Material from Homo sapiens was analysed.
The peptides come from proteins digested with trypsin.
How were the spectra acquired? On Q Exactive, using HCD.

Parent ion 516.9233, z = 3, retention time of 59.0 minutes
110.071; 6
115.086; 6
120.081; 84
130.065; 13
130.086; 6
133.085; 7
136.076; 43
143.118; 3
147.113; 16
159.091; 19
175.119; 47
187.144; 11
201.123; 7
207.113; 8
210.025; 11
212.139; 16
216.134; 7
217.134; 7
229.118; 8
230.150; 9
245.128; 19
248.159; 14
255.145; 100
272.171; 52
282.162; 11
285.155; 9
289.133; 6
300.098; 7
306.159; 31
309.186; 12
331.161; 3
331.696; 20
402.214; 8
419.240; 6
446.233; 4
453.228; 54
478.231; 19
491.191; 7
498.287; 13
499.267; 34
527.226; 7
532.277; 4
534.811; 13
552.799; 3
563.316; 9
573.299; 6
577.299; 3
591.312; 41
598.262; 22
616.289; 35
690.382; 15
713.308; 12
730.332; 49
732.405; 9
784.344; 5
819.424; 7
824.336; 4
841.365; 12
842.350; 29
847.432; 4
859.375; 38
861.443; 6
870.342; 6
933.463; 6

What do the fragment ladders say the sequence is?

Given a precursor m/z of 516.9233 and a charge of 3+, the neutral mass equals 1547.748 Da.

y series (read from the C-terminus; start 19.018, water plus a proton):
y1 175.119: +156.101 = R
y2 306.159: +131.040 = M
y3 453.228: +147.069 = F
y4 616.289: +163.061 = Y
y5 730.332: +114.043 = N
y6 859.375: +129.043 = E
Taking the last y ion from MH+ leaves 689.38 = an unresolved gap

b ions: N-terminus first, starting mass one proton (1.007):
b(n) 478.231: +477.224 = an unresolved gap
b(n) 591.312: +113.081 = L/I
b(n) 690.382: +99.070 = V
b(n) 819.424: +129.042 = E
b(n) 933.463: +114.039 = N

That gives <477.224>LVENYFMR; these steps do not settle the rest. Leu and Ile weigh the same, so both are written L.

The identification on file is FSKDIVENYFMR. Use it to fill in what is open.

477.224 Da is FSKD, whose residues add up to 477.222.
The whole peptide comes to 1547.744 Da, against 1547.748 measured.

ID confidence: 99%
Peak assignments: 120.081 Imm-F | 136.076 Imm-Y | 175.119 y1+ | 201.123 int(DI-CO) | 207.113 a2+ | 216.134 int(SK) | 229.118 int(DI) | 289.133 y2-NH3+ | 306.159 y2+ | 331.161 int(SKD) | 453.228 y3+ | 478.231 b4+ | 563.316 a5+ | 573.299 b5-H2O+ | 591.312 b5+ | 616.289 y4+ | 690.382 b6+ | 713.308 y5-NH3+ | 730.332 y5+ | 819.424 b7+ | 841.365 y6-H2O+ | 842.350 y6-NH3+ | 859.375 y6+ | 933.463 b8+